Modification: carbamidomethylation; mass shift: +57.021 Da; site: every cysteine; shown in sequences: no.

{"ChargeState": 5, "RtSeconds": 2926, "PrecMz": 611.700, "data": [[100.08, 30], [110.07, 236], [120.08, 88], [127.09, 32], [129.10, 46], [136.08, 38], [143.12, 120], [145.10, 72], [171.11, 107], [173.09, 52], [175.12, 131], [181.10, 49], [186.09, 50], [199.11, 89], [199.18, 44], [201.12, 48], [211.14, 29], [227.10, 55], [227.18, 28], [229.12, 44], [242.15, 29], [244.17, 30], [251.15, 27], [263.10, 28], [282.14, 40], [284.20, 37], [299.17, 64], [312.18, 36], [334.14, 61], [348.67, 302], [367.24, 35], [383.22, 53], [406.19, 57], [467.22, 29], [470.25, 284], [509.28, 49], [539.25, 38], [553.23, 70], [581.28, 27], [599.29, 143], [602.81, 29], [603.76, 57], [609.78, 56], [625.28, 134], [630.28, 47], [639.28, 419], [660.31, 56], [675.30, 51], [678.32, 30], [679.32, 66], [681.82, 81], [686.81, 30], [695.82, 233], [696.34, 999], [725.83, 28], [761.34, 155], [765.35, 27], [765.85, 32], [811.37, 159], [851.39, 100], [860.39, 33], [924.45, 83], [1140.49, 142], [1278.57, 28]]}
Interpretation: ATGDERFYAEHLMPTLQGLLDPESAHR (0.99)
Formula: C133H204N38O43S; Calculated monoisotopic mass: 3053.4665 Da; Explained intensity: 81%; Bonds covered: 14 of 26; Neutral mass: 3053.464 Da; Order taken from the database: A1-T2, G3-E10, P14-T15, L16-L19
Peak annotations:
  110.07 imm. H
  120.08 imm. F
  136.08 imm. Y
  143.12 int GL-28
  145.10 a2
  171.11 int GL
  173.09 b2
  175.12 y1
  181.10 int PT-18
  186.09 int QG
  199.11 int PT
  199.18 int LL-28
  201.12 int LD-28
  227.10 int PE
  227.18 int LL
  229.12 int LD
  242.15 int LQ
  251.15 int HL
  284.20 int GLL
  299.17 int LQG
  312.18 y2
  348.67 y6(2+)
  383.22 y3
  406.19 y7(2+)
  470.25 y4
  581.28 y5-18
  599.29 y5
  602.81 y11-18(2+)
  639.28 b11(2+)
  679.32 y6-17
  686.81 b12-18(2+)
  695.82 b12(2+)
  696.34 y6
  761.34 b13(2+)
  811.37 y7
  851.39 b15-18(2+)
  860.39 b15(2+)
  924.45 y8
  1140.49 b10

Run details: Recorded for this sample: run type: standard. Tandem mass spectra were obtained by HCD. Material: synthetic peptides.